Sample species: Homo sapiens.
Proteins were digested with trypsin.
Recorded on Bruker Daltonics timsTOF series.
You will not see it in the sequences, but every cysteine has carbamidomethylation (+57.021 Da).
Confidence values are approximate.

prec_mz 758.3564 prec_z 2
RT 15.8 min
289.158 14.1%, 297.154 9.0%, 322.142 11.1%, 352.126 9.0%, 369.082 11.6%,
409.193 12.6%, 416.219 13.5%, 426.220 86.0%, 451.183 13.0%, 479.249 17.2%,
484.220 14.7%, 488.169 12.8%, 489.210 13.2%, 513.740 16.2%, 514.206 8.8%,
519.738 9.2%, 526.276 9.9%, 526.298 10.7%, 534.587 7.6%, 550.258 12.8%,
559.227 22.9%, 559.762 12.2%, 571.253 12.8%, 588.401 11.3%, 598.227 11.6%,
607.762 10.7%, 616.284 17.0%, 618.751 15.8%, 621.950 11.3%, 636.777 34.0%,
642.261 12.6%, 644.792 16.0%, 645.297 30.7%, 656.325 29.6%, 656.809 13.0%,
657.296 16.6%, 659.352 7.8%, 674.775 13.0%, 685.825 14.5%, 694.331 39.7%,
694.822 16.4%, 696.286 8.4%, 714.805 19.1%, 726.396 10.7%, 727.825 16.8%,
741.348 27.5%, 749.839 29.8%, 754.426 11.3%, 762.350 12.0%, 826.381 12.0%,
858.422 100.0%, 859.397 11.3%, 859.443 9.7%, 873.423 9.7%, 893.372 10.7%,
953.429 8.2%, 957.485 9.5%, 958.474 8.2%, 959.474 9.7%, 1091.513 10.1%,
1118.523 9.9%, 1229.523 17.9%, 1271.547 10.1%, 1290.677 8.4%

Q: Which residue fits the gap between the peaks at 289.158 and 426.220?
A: A difference of 137.062 is observed; it matches histidine (H), residue mass 137.059.

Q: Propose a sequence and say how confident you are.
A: GAVGNCVTTMVHNR
P(correct): 99%
Competing matches: none

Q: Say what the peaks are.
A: 289.158 is y2 | 426.220 is y3 | 656.325 is y5 | 858.422 is y7 | 957.485 is y8 | 479.249 is y8++ | 616.284 is y10++ | 644.792 is y11++ | 694.331 is y12++ | 559.227 is b6 | 409.193 is y3-NH3 | 550.258 is y9-H2O++ | 607.762 is y10-NH3++ | 1271.547 is y11-NH3 | 685.825 is y12-NH3++ | 749.839 is prec-NH3++